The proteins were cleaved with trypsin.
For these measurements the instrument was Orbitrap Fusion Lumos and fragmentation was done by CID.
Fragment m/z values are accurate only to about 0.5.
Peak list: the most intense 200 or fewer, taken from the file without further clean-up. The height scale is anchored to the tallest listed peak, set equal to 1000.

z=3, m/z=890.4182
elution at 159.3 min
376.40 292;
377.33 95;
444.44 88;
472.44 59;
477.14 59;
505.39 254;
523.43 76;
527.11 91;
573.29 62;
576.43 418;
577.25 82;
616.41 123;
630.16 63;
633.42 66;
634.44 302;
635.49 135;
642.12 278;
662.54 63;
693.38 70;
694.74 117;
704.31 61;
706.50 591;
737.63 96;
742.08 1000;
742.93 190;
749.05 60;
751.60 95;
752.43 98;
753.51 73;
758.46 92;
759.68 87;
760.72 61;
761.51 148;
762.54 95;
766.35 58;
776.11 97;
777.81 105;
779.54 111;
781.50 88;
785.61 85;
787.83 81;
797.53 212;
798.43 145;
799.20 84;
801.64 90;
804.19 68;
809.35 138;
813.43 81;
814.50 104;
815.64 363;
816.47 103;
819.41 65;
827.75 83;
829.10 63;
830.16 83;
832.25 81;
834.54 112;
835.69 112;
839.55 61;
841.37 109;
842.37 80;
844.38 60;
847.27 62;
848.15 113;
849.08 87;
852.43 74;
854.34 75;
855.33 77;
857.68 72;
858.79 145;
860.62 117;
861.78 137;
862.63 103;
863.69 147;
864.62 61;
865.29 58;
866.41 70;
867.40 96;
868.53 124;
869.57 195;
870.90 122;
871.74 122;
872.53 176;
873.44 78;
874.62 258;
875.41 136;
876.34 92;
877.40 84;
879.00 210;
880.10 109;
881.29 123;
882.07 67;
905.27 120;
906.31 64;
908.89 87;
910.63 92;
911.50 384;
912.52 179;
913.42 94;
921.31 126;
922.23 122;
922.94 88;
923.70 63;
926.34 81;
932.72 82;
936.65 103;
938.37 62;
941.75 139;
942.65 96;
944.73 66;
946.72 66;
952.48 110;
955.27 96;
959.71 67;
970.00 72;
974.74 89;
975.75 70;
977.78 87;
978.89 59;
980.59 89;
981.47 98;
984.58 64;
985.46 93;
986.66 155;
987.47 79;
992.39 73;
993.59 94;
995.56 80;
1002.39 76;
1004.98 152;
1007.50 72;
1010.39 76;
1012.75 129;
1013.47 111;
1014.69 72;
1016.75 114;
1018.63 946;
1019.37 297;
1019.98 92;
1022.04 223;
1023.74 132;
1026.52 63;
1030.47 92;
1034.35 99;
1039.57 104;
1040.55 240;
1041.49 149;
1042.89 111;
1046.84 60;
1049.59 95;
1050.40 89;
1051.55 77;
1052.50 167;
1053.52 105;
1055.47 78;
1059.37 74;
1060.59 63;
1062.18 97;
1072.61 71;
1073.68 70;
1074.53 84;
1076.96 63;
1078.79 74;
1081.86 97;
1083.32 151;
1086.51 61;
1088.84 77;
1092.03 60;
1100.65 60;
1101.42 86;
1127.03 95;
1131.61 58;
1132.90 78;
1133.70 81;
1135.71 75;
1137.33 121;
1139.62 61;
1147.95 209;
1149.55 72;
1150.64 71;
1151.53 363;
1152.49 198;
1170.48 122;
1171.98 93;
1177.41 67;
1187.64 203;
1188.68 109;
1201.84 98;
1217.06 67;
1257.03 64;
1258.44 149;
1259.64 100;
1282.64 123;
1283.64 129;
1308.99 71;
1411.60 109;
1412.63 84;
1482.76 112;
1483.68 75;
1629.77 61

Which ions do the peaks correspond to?
* 376.40 = y1
* 377.33 = y1 isotope
* 505.39 = y2
* 573.29 = b3-H2O
* 576.43 = b8++
* 616.41 = y3-H2O
* 634.44 = y3
* 635.49 = y3 isotope
* 642.12 = b9++
* 706.50 = b10++
* 742.08 = b11++
* 761.51 = b5
* 762.54 = b5 isotope
* 797.53 = y4
* 809.35 = y11++
* 815.64 = b12++
* 911.50 = y5
* 912.52 = y5 isotope
* 955.27 = y13++
* 1018.63 = b15++
* 1040.55 = y6
* 1041.49 = y6 isotope
* 1052.50 = b7
* 1053.52 = b7 isotope
* 1083.32 = b16++
* 1151.53 = b8
* 1152.49 = b8 isotope
* 1187.64 = y7
* 1188.68 = y7 isotope
* 1282.64 = b9
* 1411.60 = b10
* 1412.63 = b10 isotope
* 1482.76 = b11
* 1483.68 = b11 isotope
* 1629.77 = b12

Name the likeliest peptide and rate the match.
(tmt)-TMEAVC(cam)MVMEAFENYEEK(tmt)
Probability: 0.99
Lower-ranked matches: n/a

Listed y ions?
y1, y2, y3, y4, y5, y6, y7, y11 and y13.